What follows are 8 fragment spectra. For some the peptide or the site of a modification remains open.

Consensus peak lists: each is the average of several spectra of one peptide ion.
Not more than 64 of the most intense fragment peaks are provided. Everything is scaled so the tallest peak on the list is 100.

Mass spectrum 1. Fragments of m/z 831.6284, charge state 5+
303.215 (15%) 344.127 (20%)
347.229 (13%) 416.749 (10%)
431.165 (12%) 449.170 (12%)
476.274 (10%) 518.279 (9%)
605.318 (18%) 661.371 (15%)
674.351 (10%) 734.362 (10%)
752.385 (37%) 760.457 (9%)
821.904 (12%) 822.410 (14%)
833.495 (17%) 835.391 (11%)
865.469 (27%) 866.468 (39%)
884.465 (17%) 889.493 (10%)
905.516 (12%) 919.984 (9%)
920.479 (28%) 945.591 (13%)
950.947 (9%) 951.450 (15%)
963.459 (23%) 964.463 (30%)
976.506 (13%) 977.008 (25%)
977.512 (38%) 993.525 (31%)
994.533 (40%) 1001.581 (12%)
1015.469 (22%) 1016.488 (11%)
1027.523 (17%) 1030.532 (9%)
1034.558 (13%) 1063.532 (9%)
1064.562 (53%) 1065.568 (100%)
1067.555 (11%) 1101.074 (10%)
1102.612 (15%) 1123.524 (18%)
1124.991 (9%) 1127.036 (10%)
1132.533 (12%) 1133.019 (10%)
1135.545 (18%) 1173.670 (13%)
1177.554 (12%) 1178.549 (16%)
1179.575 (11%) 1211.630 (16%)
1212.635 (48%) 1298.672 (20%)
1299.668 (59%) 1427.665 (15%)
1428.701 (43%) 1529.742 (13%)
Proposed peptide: GHQVVASSSLVPHN[+0.9840]DPTLLFTNAGMNQFKDVFLGLDKR [0.85]
Explained intensity: 30%; Protein's organism: Escherichia coli
Annotation:
303.215 (15%)(y2) 344.127 (20%)(?)
347.229 (13%)(?) 416.749 (10%)(?)
431.165 (12%)(internal-GMNQ) 449.170 (12%)(?)
476.274 (10%)(?) 518.279 (9%)(internal-NQFK)
605.318 (18%)(?) 661.371 (15%)(?)
674.351 (10%)(?) 734.362 (10%)(y19³⁺)
752.385 (37%)(?) 760.457 (9%)(?)
821.904 (12%)(?) 822.410 (14%)(?)
833.495 (17%)(?) 835.391 (11%)(b9-H2O)
865.469 (27%)(?) 866.468 (39%)(?)
884.465 (17%)(y15²⁺) 889.493 (10%)(?)
905.516 (12%)(?) 919.984 (9%)(y16²⁺)
920.479 (28%)(?) 945.591 (13%)(?)
950.947 (9%)(?) 951.450 (15%)(?)
963.459 (23%)(?) 964.463 (30%)(?)
976.506 (13%)(?) 977.008 (25%)(y17²⁺)
977.512 (38%)(b19²⁺) 993.525 (31%)(?)
994.533 (40%)(?) 1001.581 (12%)(?)
1015.469 (22%)(?) 1016.488 (11%)(?)
1027.523 (17%)(y18²⁺) 1030.532 (9%)(y27³⁺)
1034.558 (13%)(?) 1063.532 (9%)(y28³⁺)
1064.562 (53%)(?) 1065.568 (100%)(b11)
1067.555 (11%)(?) 1101.074 (10%)(y19²⁺)
1102.612 (15%)(?) 1123.524 (18%)(?)
1124.991 (9%)(?) 1127.036 (10%)(?)
1132.533 (12%)(?) 1133.019 (10%)(?)
1135.545 (18%)(?) 1173.670 (13%)(y10-NH3)
1177.554 (12%)(?) 1178.549 (16%)(?)
1179.575 (11%)(?) 1211.630 (16%)(?)
1212.635 (48%)(?) 1298.672 (20%)(?)
1299.668 (59%)(b13) 1427.665 (15%)(?)
1428.701 (43%)(?) 1529.742 (13%)(b15)

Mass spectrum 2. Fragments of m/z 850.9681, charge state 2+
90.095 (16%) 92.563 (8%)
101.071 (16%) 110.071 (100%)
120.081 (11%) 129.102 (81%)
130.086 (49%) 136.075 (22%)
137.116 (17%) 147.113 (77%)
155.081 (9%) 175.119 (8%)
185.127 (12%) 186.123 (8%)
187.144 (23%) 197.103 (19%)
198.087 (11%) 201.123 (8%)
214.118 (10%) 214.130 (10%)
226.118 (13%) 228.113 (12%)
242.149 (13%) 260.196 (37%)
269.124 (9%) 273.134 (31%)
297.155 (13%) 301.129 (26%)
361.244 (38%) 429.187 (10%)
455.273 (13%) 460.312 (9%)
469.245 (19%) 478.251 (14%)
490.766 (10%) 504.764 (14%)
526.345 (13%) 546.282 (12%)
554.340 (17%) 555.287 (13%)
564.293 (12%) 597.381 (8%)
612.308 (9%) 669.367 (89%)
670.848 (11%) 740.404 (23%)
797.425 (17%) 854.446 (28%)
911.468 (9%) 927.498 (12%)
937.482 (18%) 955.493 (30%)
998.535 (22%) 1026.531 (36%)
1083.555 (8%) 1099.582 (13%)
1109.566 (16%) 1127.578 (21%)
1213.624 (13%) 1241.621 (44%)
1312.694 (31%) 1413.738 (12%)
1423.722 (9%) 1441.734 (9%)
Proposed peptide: GRLQVDAGGTATNVTLK [0.99]
Explained intensity: 68%; Protein's organism: Escherichia coli
Annotation:
90.095 (16%)(?) 92.563 (8%)(?)
101.071 (16%)(imm(Q)) 110.071 (100%)(?)
120.081 (11%)(?) 129.102 (81%)(y1-H2O)
130.086 (49%)(y1-NH3) 136.075 (22%)(?)
137.116 (17%)(?) 147.113 (77%)(y1)
155.081 (9%)(?) 175.119 (8%)(?)
185.127 (12%)(?) 186.123 (8%)(internal-NV-CO)
187.144 (23%)(?) 197.103 (19%)(b2-NH3)
198.087 (11%)(?) 201.123 (8%)(internal-VT)
214.118 (10%)(internal-NV) 214.130 (10%)(b2)
226.118 (13%)(?) 228.113 (12%)(?)
242.149 (13%)(internal-LQ) 260.196 (37%)(y2)
269.124 (9%)(?) 273.134 (31%)(?)
297.155 (13%)(?) 301.129 (26%)(?)
361.244 (38%)(y3) 429.187 (10%)(?)
455.273 (13%)(b4) 460.312 (9%)(y4)
469.245 (19%)(b10-H2O²⁺) 478.251 (14%)(b10²⁺)
490.766 (10%)(?) 504.764 (14%)(b11-H2O²⁺)
526.345 (13%)(a5) 546.282 (12%)(?)
554.340 (17%)(b5) 555.287 (13%)(b12-H2O²⁺)
564.293 (12%)(b12²⁺) 597.381 (8%)(?)
612.308 (9%)(b13-H2O²⁺) 669.367 (89%)(b6)
670.848 (11%)(b14²⁺) 740.404 (23%)(b7)
797.425 (17%)(b8) 854.446 (28%)(b9)
911.468 (9%)(?) 927.498 (12%)(a10)
937.482 (18%)(b10-H2O) 955.493 (30%)(b10)
998.535 (22%)(a11) 1026.531 (36%)(b11)
1083.555 (8%)(?) 1099.582 (13%)(a12)
1109.566 (16%)(b12-H2O) 1127.578 (21%)(b12)
1213.624 (13%)(a13) 1241.621 (44%)(b13)
1312.694 (31%)(?) 1413.738 (12%)(a15)
1423.722 (9%)(b15-H2O) 1441.734 (9%)(b15)

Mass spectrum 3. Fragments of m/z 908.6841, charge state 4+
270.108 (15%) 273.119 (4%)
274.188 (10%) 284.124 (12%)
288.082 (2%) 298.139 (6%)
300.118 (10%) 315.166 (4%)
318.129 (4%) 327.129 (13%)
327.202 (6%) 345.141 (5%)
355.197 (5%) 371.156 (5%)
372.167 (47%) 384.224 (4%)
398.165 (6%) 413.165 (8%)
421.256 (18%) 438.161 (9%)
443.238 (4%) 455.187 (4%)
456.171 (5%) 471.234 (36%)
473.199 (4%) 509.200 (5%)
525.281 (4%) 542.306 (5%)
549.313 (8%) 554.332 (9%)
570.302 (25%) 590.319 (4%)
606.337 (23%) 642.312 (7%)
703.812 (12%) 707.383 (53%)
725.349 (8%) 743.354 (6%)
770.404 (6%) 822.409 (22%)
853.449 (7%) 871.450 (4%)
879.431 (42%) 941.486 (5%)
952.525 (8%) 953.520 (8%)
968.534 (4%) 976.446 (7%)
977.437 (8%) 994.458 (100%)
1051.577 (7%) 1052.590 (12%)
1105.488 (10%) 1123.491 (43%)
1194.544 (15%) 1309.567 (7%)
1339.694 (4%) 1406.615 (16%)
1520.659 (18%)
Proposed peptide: GWQVVKPGTVATDTVVN[+0.9840]TGAEGGPDAEN[+0.9840]GDTGQFVR [0.99]
Explained intensity: 84%; Protein's organism: Escherichia coli
Annotation:
270.108 (15%)(internal-GPD) 273.119 (4%)(?)
274.188 (10%)(y2) 284.124 (12%)(internal-PDA)
288.082 (2%)(internal-N[+0.9840]GD) 298.139 (6%)(?)
300.118 (10%)(internal-TDT-H2O) 315.166 (4%)(?)
318.129 (4%)(internal-TDT) 327.129 (13%)(internal-GGPD)
327.202 (6%)(internal-QVV) 345.141 (5%)(internal-N[+0.9840]TGA)
355.197 (5%)(internal-PGTV) 371.156 (5%)(?)
372.167 (47%)(b3) 384.224 (4%)(internal-KPGT)
398.165 (6%)(?) 413.165 (8%)(internal-PDAE)
421.256 (18%)(y3) 438.161 (9%)(?)
443.238 (4%)(a4) 455.187 (4%)(?)
456.171 (5%)(?) 471.234 (36%)(b4)
473.199 (4%)(?) 509.200 (5%)(?)
525.281 (4%)(?) 542.306 (5%)(a5)
549.313 (8%)(y4) 554.332 (9%)(?)
570.302 (25%)(b5) 590.319 (4%)(?)
606.337 (23%)(y5) 642.312 (7%)(?)
703.812 (12%)(y13²⁺) 707.383 (53%)(y6)
725.349 (8%)(?) 743.354 (6%)(?)
770.404 (6%)(b15²⁺) 822.409 (22%)(y7)
853.449 (7%)(?) 871.450 (4%)(?)
879.431 (42%)(y8) 941.486 (5%)(?)
952.525 (8%)(?) 953.520 (8%)(b9)
968.534 (4%)(?) 976.446 (7%)(y9-H2O)
977.437 (8%)(y9-NH3) 994.458 (100%)(y9)
1051.577 (7%)(?) 1052.590 (12%)(b10)
1105.488 (10%)(y10-H2O) 1123.491 (43%)(y10)
1194.544 (15%)(y11) 1309.567 (7%)(y12)
1339.694 (4%)(b13) 1406.615 (16%)(y13)
1520.659 (18%)(y15)

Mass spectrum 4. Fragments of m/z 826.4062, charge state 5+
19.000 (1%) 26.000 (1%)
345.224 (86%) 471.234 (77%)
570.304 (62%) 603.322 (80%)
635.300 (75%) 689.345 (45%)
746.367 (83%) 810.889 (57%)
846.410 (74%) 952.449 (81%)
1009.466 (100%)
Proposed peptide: GWQVVKPGTVATDTVVNTGAEGGPDAENGDTGQFVRGDAVR [0.90]
Explained intensity: 100%; Protein's organism: Escherichia coli
Annotation:
19.000 (1%)(?) 26.000 (1%)(?)
345.224 (86%)(y3) 471.234 (77%)(b4)
570.304 (62%)(b5) 603.322 (80%)(y11²⁺)
635.300 (75%)(y18³⁺) 689.345 (45%)(y13²⁺)
746.367 (83%)(y14²⁺) 810.889 (57%)(y15²⁺)
846.410 (74%)(y16²⁺) 952.449 (81%)(y18²⁺)
1009.466 (100%)(y20²⁺)

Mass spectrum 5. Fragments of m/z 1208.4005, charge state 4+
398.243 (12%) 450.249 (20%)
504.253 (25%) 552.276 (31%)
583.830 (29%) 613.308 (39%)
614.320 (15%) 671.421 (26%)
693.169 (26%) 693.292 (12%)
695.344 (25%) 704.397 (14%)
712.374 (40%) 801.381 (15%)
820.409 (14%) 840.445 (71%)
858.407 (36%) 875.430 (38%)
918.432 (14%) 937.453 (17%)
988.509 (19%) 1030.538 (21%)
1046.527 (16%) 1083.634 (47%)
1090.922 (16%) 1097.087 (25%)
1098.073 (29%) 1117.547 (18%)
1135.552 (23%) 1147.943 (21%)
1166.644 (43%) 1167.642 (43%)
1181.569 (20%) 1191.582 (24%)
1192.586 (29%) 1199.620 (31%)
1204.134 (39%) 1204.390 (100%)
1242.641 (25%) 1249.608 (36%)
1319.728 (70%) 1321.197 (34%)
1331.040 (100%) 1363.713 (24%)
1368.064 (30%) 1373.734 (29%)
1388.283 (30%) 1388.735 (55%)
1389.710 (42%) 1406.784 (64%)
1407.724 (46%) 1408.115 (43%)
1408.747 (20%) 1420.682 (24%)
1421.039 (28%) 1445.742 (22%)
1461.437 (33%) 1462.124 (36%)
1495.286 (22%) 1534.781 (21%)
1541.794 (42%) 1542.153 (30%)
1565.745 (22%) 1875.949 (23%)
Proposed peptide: HALQYVQPGLALVGDAAHTIHPLAGQGVNLGYRDVDALIDVLVNAR [0.60]
Annotation:
398.243 (12%)(internal-LVNA) 450.249 (20%)(b4)
504.253 (25%)(?) 552.276 (31%)(?)
583.830 (29%)(?) 613.308 (39%)(b5)
614.320 (15%)(b5 isotope) 671.421 (26%)(y6)
693.169 (26%)(?) 693.292 (12%)(?)
695.344 (25%)(b6-NH3) 704.397 (14%)(?)
712.374 (40%)(b6) 801.381 (15%)(?)
820.409 (14%)(?) 840.445 (71%)(b7)
858.407 (36%)(?) 875.430 (38%)(?)
918.432 (14%)(?) 937.453 (17%)(b8)
988.509 (19%)(?) 1030.538 (21%)(?)
1046.527 (16%)(?) 1083.634 (47%)(y10)
1090.922 (16%)(?) 1097.087 (25%)(b21²⁺)
1098.073 (29%)(?) 1117.547 (18%)(?)
1135.552 (23%)(?) 1147.943 (21%)(?)
1166.644 (43%)(?) 1167.642 (43%)(?)
1181.569 (20%)(?) 1191.582 (24%)(?)
1192.586 (29%)(?) 1199.620 (31%)(?)
1204.134 (39%)(prec-NH3⁴⁺) 1204.390 (100%)(prec-NH3⁴⁺ isotope)
1242.641 (25%)(?) 1249.608 (36%)(?)
1319.728 (70%)(y25²⁺) 1321.197 (34%)(b26-H2O²⁺)
1331.040 (100%)(y39³⁺) 1363.713 (24%)(?)
1368.064 (30%)(?) 1373.734 (29%)(y40³⁺)
1388.283 (30%)(y26²⁺) 1388.735 (55%)(?)
1389.710 (42%)(?) 1406.784 (64%)(y41³⁺)
1407.724 (46%)(?) 1408.115 (43%)(?)
1408.747 (20%)(?) 1420.682 (24%)(?)
1421.039 (28%)(?) 1445.742 (22%)(?)
1461.437 (33%)(?) 1462.124 (36%)(?)
1495.286 (22%)(y28²⁺) 1534.781 (21%)(?)
1541.794 (42%)(b31-NH3²⁺) 1542.153 (30%)(?)
1565.745 (22%)(?) 1875.949 (23%)(?)

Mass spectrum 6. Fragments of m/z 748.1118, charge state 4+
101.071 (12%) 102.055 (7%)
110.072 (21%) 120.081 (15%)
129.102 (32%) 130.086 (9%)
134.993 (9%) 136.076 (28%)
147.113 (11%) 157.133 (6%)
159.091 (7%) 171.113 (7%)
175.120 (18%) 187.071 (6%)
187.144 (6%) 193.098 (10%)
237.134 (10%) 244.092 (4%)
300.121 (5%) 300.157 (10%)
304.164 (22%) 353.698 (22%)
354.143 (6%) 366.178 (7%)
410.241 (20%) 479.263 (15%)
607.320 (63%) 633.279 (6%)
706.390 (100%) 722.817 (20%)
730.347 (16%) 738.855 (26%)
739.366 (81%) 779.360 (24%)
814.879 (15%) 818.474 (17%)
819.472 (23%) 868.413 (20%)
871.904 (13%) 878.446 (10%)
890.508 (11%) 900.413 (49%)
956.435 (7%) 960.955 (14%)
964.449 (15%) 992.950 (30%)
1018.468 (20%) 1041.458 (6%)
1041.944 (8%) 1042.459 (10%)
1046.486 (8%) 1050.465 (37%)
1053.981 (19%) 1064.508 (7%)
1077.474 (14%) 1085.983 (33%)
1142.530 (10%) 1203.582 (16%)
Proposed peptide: HVEIQVLADGQGNAIYLAERDC[+57.0215]SM[+15.9949]QR [0.99]
Explained intensity: 71%; Protein's organism: Escherichia coli
Annotation:
101.071 (12%)(imm(Q)) 102.055 (7%)(imm(E))
110.072 (21%)(imm(H)) 120.081 (15%)(?)
129.102 (32%)(?) 130.086 (9%)(?)
134.993 (9%)(?) 136.076 (28%)(imm(Y))
147.113 (11%)(?) 157.133 (6%)(?)
159.091 (7%)(?) 171.113 (7%)(?)
175.120 (18%)(y1) 187.071 (6%)(internal-AD)
187.144 (6%)(?) 193.098 (10%)(?)
237.134 (10%)(b2) 244.092 (4%)(internal-ADG)
300.121 (5%)(?) 300.157 (10%)(internal-LAD)
304.164 (22%)(b5²⁺) 353.698 (22%)(b6²⁺)
354.143 (6%)(?) 366.178 (7%)(b3)
410.241 (20%)(b7²⁺) 479.263 (15%)(b4)
607.320 (63%)(b5) 633.279 (6%)(y5-CH4SO)
706.390 (100%)(b6) 722.817 (20%)(y11²⁺)
730.347 (16%)(?) 738.855 (26%)(?)
739.366 (81%)(?) 779.360 (24%)(y12²⁺)
814.879 (15%)(y13²⁺) 818.474 (17%)(?)
819.472 (23%)(b7) 868.413 (20%)(y15-CH4SO²⁺)
871.904 (13%)(y14²⁺) 878.446 (10%)(?)
890.508 (11%)(b8) 900.413 (49%)(y15²⁺)
956.435 (7%)(?) 960.955 (14%)(y17-CH4SO²⁺)
964.449 (15%)(y16²⁺) 992.950 (30%)(y17²⁺)
1018.468 (20%)(y18-CH4SO²⁺) 1041.458 (6%)(y18-H2O²⁺)
1041.944 (8%)(y18-NH3²⁺) 1042.459 (10%)(y18-NH3²⁺ isotope)
1046.486 (8%)(?) 1050.465 (37%)(y18²⁺)
1053.981 (19%)(y19-CH4SO²⁺) 1064.508 (7%)(?)
1077.474 (14%)(y19-NH3²⁺) 1085.983 (33%)(y19²⁺)
1142.530 (10%)(y20²⁺) 1203.582 (16%)(?)

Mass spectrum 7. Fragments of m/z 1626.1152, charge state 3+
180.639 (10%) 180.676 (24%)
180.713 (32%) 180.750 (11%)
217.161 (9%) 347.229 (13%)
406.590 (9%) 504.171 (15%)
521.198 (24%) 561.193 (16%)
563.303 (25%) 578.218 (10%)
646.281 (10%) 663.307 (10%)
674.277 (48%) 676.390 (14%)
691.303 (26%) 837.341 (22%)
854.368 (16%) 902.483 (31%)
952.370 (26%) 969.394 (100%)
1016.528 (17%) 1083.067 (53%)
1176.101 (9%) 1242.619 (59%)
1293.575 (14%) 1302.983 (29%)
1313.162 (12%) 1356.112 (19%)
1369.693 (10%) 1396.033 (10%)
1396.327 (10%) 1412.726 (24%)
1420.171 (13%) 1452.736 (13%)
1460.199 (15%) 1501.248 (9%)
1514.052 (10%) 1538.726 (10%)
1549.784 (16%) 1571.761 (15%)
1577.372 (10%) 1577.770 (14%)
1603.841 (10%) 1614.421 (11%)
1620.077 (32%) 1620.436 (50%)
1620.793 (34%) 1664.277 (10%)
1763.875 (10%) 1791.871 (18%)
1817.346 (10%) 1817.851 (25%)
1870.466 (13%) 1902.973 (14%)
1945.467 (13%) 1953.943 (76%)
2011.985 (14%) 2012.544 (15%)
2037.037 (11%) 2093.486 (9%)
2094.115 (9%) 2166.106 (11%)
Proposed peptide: GYDNAGLYDPAGVGGTHVMYVLHHADKPN[+0.9840]LYHGLPENPEISETVK [0.90]
Explained intensity: 57%; Protein's organism: Escherichia coli
Annotation:
180.639 (10%)(?) 180.676 (24%)(?)
180.713 (32%)(?) 180.750 (11%)(?)
217.161 (9%)(?) 347.229 (13%)(y3)
406.590 (9%)(?) 504.171 (15%)(b5-NH3)
521.198 (24%)(b5) 561.193 (16%)(b6-NH3)
563.303 (25%)(y5) 578.218 (10%)(b6)
646.281 (10%)(?) 663.307 (10%)(a7)
674.277 (48%)(b7-NH3) 676.390 (14%)(y6)
691.303 (26%)(b7) 837.341 (22%)(b8-NH3)
854.368 (16%)(b8) 902.483 (31%)(y8)
952.370 (26%)(b9-NH3) 969.394 (100%)(b9)
1016.528 (17%)(y9) 1083.067 (53%)(?)
1176.101 (9%)(?) 1242.619 (59%)(y11)
1293.575 (14%)(b13) 1302.983 (29%)(?)
1313.162 (12%)(?) 1356.112 (19%)(b26²⁺)
1369.693 (10%)(?) 1396.033 (10%)(?)
1396.327 (10%)(?) 1412.726 (24%)(y13)
1420.171 (13%)(b27²⁺) 1452.736 (13%)(?)
1460.199 (15%)(?) 1501.248 (9%)(y26²⁺)
1514.052 (10%)(?) 1538.726 (10%)(?)
1549.784 (16%)(y14) 1571.761 (15%)(?)
1577.372 (10%)(?) 1577.770 (14%)(?)
1603.841 (10%)(?) 1614.421 (11%)(?)
1620.077 (32%)(?) 1620.436 (50%)(prec-NH3³⁺)
1620.793 (34%)(prec-NH3³⁺ isotope) 1664.277 (10%)(b31²⁺)
1763.875 (10%)(y31²⁺) 1791.871 (18%)(?)
1817.346 (10%)(?) 1817.851 (25%)(b34²⁺)
1870.466 (13%)(?) 1902.973 (14%)(?)
1945.467 (13%)(y36-H2O²⁺) 1953.943 (76%)(?)
2011.985 (14%)(y37²⁺) 2012.544 (15%)(?)
2037.037 (11%)(?) 2093.486 (9%)(?)
2094.115 (9%)(?) 2166.106 (11%)(y19)

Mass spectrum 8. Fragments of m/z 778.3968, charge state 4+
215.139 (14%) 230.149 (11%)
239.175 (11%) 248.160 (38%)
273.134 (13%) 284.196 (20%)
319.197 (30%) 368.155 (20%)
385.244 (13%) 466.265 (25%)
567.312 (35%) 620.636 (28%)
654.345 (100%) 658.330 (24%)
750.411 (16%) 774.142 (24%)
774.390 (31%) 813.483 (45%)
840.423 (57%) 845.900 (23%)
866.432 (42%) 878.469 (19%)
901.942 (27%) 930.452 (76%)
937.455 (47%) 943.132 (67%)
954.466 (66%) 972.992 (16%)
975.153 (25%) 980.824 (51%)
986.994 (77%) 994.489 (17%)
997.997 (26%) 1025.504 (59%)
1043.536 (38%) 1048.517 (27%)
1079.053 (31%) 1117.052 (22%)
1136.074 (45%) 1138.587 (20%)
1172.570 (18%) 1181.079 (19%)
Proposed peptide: GLITEHVQHTGSQRGEEILANWSTFATK [0.99]
Explained intensity: 84%; Protein's organism: Escherichia coli
Annotation:
215.139 (14%)(internal-IT) 230.149 (11%)(y2-H2O)
239.175 (11%)(?) 248.160 (38%)(y2)
273.134 (13%)(?) 284.196 (20%)(b3)
319.197 (30%)(y3) 368.155 (20%)(internal-TEH)
385.244 (13%)(b4) 466.265 (25%)(y4)
567.312 (35%)(y5) 620.636 (28%)(b17³⁺)
654.345 (100%)(y6) 658.330 (24%)(b18³⁺)
750.411 (16%)(b7) 774.142 (24%)(prec-NH3⁴⁺)
774.390 (31%)(prec-NH3⁴⁺ isotope) 813.483 (45%)(?)
840.423 (57%)(y7) 845.900 (23%)(?)
866.432 (42%)(y23³⁺) 878.469 (19%)(b8)
901.942 (27%)(?) 930.452 (76%)(b17²⁺)
937.455 (47%)(?) 943.132 (67%)(y25³⁺)
954.466 (66%)(y8) 972.992 (16%)(?)
975.153 (25%)(?) 980.824 (51%)(y26³⁺)
986.994 (77%)(b18²⁺) 994.489 (17%)(?)
997.997 (26%)(y18²⁺) 1025.504 (59%)(y9)
1043.536 (38%)(b19²⁺) 1048.517 (27%)(y19²⁺)
1079.053 (31%)(b20²⁺) 1117.052 (22%)(y20²⁺)
1136.074 (45%)(b21²⁺) 1138.587 (20%)(y10)
1172.570 (18%)(y21-NH3²⁺) 1181.079 (19%)(y21²⁺)

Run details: Source organism: Escherichia coli. Ions fragmented via HCD.